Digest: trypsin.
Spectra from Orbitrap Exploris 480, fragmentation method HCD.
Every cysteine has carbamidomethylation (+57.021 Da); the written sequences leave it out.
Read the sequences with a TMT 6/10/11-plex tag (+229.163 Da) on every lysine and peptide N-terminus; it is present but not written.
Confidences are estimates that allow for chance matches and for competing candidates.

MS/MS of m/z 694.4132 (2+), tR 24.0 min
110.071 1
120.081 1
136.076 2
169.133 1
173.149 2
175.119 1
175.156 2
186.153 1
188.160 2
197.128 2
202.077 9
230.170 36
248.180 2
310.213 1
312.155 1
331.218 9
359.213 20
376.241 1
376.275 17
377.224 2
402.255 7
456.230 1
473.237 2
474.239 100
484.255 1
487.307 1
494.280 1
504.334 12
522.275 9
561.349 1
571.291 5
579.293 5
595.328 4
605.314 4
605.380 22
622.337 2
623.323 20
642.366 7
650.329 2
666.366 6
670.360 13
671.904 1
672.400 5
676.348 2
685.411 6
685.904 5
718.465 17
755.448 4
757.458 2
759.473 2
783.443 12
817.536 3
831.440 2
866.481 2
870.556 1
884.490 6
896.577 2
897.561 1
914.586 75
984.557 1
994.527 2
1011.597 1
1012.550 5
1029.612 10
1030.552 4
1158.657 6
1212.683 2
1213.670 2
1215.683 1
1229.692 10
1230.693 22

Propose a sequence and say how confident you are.
EDPVLTQK, 99%

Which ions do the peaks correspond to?
* 376.275 = y1 +K
* 504.334 = y2 +Q
* 605.380 = y3 +T
* 718.465 = y4 +L
* 817.536 = y5 +V
* 914.586 = y6 +P
* 1029.612 = y7 +D
* 359.213 = b1 +E
* 474.239 = b2 +D
* 571.291 = b3 +P
* 670.360 = b4 +V
* 783.443 = b5 +L
* 884.490 = b6 +T
* 1012.550 = b7 +Q
* 487.307 = y2-NH3
* 896.577 = y6-H2O
* 897.561 = y6-NH3
* 1011.597 = y7-H2O
* 456.230 = b2-H2O
* 866.481 = b6-H2O
* 331.218 = a1
* 642.366 = a4
* 755.448 = a5
* 984.557 = a7
* 685.411 = precursor-H2O(2+)
* 685.904 = precursor-NH3(2+)
* 169.133 = PV-CO internal
* 197.128 = PV internal
* 310.213 = PVL internal
* 312.155 = DPV internal
* 230.170 = tag ion

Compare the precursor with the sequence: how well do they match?
The error is -0.4 ppm, given a calculated m/z of 694.4135.

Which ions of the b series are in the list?
b1, b2, b3, b4, b5, b6 and b7.